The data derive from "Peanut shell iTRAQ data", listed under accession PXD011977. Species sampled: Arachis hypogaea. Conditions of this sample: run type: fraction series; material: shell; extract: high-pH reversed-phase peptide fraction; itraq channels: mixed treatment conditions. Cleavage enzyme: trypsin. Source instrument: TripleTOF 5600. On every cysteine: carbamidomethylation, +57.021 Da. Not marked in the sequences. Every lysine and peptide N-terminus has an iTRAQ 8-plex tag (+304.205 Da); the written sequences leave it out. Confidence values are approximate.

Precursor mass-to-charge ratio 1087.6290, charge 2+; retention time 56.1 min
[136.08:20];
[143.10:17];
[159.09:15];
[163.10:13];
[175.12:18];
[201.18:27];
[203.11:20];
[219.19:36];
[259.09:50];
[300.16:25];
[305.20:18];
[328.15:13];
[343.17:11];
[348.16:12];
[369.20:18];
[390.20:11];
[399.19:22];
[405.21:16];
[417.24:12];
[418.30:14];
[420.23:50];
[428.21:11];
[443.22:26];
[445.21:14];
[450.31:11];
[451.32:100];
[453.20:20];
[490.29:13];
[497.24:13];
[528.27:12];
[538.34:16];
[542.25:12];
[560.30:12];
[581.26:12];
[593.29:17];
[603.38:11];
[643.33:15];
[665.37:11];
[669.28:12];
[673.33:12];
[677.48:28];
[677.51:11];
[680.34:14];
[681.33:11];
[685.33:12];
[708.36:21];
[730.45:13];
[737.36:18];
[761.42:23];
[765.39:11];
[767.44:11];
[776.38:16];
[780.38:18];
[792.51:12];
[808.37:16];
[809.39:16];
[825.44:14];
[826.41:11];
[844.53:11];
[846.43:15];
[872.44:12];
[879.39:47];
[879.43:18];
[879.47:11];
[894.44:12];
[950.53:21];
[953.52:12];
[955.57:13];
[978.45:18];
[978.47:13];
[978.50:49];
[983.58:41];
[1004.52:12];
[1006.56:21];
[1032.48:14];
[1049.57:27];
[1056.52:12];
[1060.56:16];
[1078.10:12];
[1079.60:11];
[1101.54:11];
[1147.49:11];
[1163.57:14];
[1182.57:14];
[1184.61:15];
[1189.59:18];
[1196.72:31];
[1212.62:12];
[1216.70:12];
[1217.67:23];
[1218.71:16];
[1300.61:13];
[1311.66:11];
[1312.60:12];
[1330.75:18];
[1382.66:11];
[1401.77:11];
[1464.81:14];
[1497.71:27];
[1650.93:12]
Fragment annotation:
  451.32 y1+ +K
  677.48 y3+ +LL
  792.51 y4+ +D
  1196.72 y8+
  420.23 b1+ +D
  737.36 b4+ +MEG
  808.37 b5+ +A
  879.43 b6+ +A
  978.50 b7+ +V
  1311.66 b10+ +AYV
  1497.71 b12+ +AD
  780.38 a5+
  136.08 Imm-Y
Potential peptides: {"DMEGAAVAYVADLLK": "99%"}
Modified residues: only the fixed ones
Elemental formula: C83[13C]14H160N22[15N]2O29S
Precursor mass error: +23.9 ppm
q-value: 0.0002
Measured neutral mass: 2173.243 Da